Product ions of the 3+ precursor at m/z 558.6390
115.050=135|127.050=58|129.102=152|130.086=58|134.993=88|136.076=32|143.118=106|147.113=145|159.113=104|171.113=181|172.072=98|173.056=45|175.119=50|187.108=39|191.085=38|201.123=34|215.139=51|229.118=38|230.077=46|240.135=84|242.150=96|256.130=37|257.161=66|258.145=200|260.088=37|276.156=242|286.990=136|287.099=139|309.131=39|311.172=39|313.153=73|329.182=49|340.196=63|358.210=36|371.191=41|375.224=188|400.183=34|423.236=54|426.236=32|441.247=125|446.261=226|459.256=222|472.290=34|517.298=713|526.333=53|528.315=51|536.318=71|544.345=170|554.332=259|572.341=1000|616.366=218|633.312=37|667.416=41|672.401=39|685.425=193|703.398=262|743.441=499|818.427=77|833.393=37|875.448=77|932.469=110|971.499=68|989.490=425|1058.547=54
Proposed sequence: KGATTIIGGGDSVAAVEK
ID confidence: 99%
Other candidates: none
Calculated mass: 1672.8996 Da | Mass error: -2.6 ppm | Backbone bonds with an ion: 15 of 17 | Measured neutral mass: 1672.895 Da | Order not fixed by the main ion series: K1-A3
Peak annotations: internal GG = 115.05; y(1)-H2O = 129.10; y(1)-NH3 = 130.09; internal IG-CO = 143.12; y(1) = 147.11; internal SV-CO = 159.11; internal IG = 171.11; internal GGG = 172.07; internal GD = 173.06; internal SV = 187.11; internal VE-CO = 201.12; internal TI = 215.14; internal VE = 229.12; internal GGD = 230.08; b(3)-NH3 = 240.14; internal VAA = 242.15; b(3) = 257.16; y(2)-H2O = 258.15; internal GDS = 260.09; y(2) = 276.16; internal GGGD = 287.10; internal SVAA = 329.18; b(4)-H2O = 340.20; b(4) = 358.21; internal AAVE = 371.19; y(3) = 375.22; b(5)-H2O = 441.25; y(4) = 446.26; b(5) = 459.26; y(5) = 517.30; a(6) = 544.35; b(6)-H2O = 554.33; b(6) = 572.34; y(6) = 616.37; b(7)-H2O = 667.42; b(7) = 685.43; y(7) = 703.40; y(8) = 818.43; y(9) = 875.45; y(10) = 932.47; y(11) = 989.49; b(12) = 1058.55

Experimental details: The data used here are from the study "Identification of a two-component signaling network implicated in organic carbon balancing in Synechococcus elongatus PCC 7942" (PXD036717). Material from Synechococcus elongatus PCC 7942 = FACHB-805 was analysed. The study looks for two-component signaling proteins in Synechococcus elongatus PCC 7942 that may sense sugar or energy status, using a strain engineered to export sucrose (CscB-SPS). Proximity labeling with APEX2 fused to RpaA, CikB, ManS or NblS mapped the protein interactors of each factor against the parent strain without the fusion. The runs here are combined search outputs for each bait-versus-control comparison. The sample: strain: PCC 7942; material: cells; genotype: sucrose export strain (CscB-SPS); extract: streptavidin-enriched biotinylated proteins; comparison: RpaA-APEX2 bait versus parent strain without fusion. The proteins were cleaved with trypsin. Instrument = Q Exactive. Processing: isotope clusters collapsed and converted to charge 1; other peaks left as measured.